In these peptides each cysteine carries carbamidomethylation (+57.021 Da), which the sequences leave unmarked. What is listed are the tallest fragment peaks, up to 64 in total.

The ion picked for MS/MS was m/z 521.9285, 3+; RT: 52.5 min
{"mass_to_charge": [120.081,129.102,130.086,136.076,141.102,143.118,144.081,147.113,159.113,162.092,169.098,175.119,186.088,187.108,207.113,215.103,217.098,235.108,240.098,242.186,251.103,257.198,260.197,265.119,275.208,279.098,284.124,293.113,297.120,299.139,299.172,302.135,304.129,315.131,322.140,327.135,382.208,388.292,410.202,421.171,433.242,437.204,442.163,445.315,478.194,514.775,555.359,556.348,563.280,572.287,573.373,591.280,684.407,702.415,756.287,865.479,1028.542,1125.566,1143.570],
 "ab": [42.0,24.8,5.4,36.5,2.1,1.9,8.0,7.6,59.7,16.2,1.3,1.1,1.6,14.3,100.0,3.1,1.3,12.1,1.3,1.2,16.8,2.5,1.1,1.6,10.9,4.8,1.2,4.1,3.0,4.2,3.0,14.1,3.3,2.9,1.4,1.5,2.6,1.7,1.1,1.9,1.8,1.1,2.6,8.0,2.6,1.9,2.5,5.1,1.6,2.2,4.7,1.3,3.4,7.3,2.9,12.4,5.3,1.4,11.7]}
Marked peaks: {"a2": 207.113, "int(SV-CO)": 159.113, "imm F": 120.081, "imm Y": 136.076, "y1-H2O": 129.102, "int(DY-CO)": 251.103, "int(SV)": 187.108, "int(SVD)": 302.135, "y7": 865.479, "b2": 235.108, "y9": 1143.570, "y2": 275.208, "y4": 445.315, "y1": 147.113, "y6": 702.415, "y1-NH3": 130.086, "y8": 1028.542, "y5-NH3": 556.348, "int(DY)": 279.098, "y5": 573.373, "int(YY-CO)": 299.139, "int(YE)": 293.113, "y6-H2O": 684.407, "b3-H2O": 304.129, "int(VD)": 215.103, "int(QGI)": 299.172, "int(EQG-H2O)": 297.120, "int(EQG)": 315.131, "int(YEQG)": 478.194, "int(DYY)": 442.163, "y2-H2O": 257.198, "y9²⁺": 572.287, "int(YEQ)": 421.171, "y8²⁺": 514.775, "y7²⁺": 433.242, "y3": 388.292, "int(YE-CO)": 265.119, "int(QG)": 186.088, "y9-H2O²⁺": 563.280, "int(YY)": 327.135, "b3": 322.140, "y9-H2O": 1125.566, "int(SV-H2O)": 169.098, "b2-H2O": 217.098, "int(IK)": 242.186, "int(SVD-H2O)": 284.124}
Shortlist:
#1 SFSVDYYEQGIKK [99%]
PTMs: none | Calculated monoisotopic mass: 1562.7617 Da | Mass error: +1.3 ppm | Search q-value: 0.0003

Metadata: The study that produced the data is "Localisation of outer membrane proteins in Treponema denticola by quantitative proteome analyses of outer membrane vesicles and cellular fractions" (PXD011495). The biological source of the sample is Treponema denticola ATCC 35405. Conditions of this sample: strain: ATCC 35405. The sample was digested using trypsin. Fragmentation: HCD; instrument: Q Exactive.